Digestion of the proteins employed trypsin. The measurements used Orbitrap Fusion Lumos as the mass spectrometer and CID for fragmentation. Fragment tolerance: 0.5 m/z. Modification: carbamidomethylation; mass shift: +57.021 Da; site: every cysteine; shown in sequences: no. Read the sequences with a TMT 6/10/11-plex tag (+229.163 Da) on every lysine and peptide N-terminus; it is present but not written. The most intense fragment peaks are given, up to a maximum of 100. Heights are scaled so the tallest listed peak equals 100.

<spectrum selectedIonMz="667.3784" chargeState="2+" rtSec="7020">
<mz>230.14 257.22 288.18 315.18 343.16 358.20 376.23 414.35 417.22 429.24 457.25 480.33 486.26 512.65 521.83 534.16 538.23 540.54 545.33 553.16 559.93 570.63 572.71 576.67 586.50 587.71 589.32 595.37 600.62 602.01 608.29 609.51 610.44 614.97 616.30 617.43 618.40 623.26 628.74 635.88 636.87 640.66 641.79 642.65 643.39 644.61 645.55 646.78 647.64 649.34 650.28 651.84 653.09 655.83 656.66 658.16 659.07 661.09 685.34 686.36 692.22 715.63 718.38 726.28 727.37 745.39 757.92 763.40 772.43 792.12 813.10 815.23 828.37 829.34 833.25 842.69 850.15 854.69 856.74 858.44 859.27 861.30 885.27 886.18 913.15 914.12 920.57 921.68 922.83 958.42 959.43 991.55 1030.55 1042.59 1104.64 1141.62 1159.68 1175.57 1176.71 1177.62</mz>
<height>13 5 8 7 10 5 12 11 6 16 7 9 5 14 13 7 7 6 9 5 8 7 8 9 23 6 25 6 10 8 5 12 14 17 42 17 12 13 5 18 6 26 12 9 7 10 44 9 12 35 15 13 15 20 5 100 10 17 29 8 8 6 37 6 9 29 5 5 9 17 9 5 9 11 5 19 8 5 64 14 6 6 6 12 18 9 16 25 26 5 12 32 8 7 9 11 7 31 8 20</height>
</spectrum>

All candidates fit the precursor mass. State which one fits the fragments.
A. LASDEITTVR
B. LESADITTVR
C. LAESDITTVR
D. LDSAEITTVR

Candidate A. Match counts for b and y ions: 13 for A, 7 for B, 9 for C and 10 for D.

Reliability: very high, 99%
Fragment annotation:
mz,ion
658.16,prec-H2O^2
616.30,b4
718.38,y6
991.55,y9
745.39,b5
589.32,y5
617.43,b4 M+1
920.57,y8
858.44,b6
959.43,b7
1141.62,b9-H2O
414.35,b2
343.16,b1
727.37,b5-H2O
315.18,a1
1159.68,b9
1042.59,b8-H2O
859.27,b6 M+1
417.22,y7^2
358.20,y3-NH3
257.22,y2-NH3